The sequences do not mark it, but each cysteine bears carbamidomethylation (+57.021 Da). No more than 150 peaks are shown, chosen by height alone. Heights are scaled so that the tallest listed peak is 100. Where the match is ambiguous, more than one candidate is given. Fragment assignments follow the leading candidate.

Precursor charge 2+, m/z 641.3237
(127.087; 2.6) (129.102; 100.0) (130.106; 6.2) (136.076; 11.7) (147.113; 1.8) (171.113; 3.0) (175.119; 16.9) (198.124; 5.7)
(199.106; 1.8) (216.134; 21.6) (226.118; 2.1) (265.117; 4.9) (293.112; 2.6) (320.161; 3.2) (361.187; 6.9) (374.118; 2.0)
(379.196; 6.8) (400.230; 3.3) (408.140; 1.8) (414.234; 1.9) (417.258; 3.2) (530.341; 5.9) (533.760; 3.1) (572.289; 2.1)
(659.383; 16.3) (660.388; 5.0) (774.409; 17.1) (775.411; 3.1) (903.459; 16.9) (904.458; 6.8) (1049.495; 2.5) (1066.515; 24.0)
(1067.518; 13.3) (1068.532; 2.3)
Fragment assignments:
175.12: y1
417.26: y3
530.34: y4
659.38: y5
774.41: y6
903.46: y7
1066.52: y8
533.76: y8^2
216.13: b2
379.20: b3
400.23: y3-NH3
1049.50: y8-NH3
198.12: b2-H2O
199.11: b2-NH3
361.19: b3-H2O
265.12: int(YE-CO)
293.11: int(YE)
374.12: int(EDE)
408.14: int(YED)
136.08: Y immonium
660.39: y5 13C
775.41: y6 13C
904.46: y7 13C
1067.52: y8 13C
Proposed peptide: SKYEDEINKR - almost certain
Chemical formula: C54H88N16O20
Monoisotopic mass: 1280.6361 Da
Precursor error: -2.5 ppm
Bond coverage: 7 of 9
From protein: Keratin, type II cytoskeletal 1b (KRT77, Q7Z794)
Location: 252-261
Species: Homo sapiens
Order not shown by the fragments: S1-K2, N8-K9

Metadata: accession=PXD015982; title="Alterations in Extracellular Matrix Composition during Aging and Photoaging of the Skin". The sample originates from Homo sapiens. The sample: material: skin, forearm (sun-exposed). enzyme=trypsin. Which instrument? LTQ Orbitrap Velos.